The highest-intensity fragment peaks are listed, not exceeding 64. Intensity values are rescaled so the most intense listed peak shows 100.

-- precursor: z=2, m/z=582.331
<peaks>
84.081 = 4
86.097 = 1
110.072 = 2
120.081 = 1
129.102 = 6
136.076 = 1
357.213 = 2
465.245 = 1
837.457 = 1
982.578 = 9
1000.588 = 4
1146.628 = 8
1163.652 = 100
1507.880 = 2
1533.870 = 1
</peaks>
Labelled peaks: 84.081 -> K-NH3 immonium, 86.097 -> L/I immonium, 136.076 -> Y immonium, 837.457 -> b7-NH3, 982.578 -> b8, 1163.652 -> precursor
Best candidate: REAERLVKY
P(correct): 55%

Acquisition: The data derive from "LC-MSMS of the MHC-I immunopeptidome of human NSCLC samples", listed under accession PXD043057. The sample derives from Homo sapiens. The sample: material: lung tumor tissue; clinical group: non-small cell lung carcinoma; extract: MHC class I immunoprecipitation (W6/32), eluted peptides. These are peptides measured without any protease digest. Data were collected on orbitrap.